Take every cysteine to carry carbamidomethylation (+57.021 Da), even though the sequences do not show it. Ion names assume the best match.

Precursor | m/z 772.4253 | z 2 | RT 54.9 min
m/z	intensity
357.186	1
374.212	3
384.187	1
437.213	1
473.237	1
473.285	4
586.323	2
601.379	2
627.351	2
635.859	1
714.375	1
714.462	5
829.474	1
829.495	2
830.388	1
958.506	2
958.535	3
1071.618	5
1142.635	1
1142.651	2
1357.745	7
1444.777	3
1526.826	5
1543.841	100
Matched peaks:
y3	374.21
y4	473.29
y5	601.38
y6	714.46
y7	829.50
y8	958.54
y9	1071.62
y10	1142.65
y11++	635.86
y12	1357.75
y13	1444.78
b5	473.24
b6	586.32
b8	830.39
y3-NH3	357.19
y11-NH3++	627.35
y13-NH3++	714.38
b4-H2O	384.19
precursor	1543.84
Peptide: VSSQALEDLKVQAR
Assignment confidence: confident
Other possibilities: none in contention
Elemental formula: C65H114N20O23; Intensity explained: 93%; Bonds covered: 11 of 13; Source protein: Thrombospondin type 3 repeat-containing protein (SAMN05444388_109118, A0A1M5S404); Protein positions: 358-371; Species: Flavobacterium johnsoniae; Measured neutral mass: 1542.836 Da; Peptide ends: one end was not made by the enzyme

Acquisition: Sampled organism(s): Flavobacterium johnsoniae. Recorded for this sample: medium: CYE medium. Digestion: trypsin. The data come from timsTOF Pro.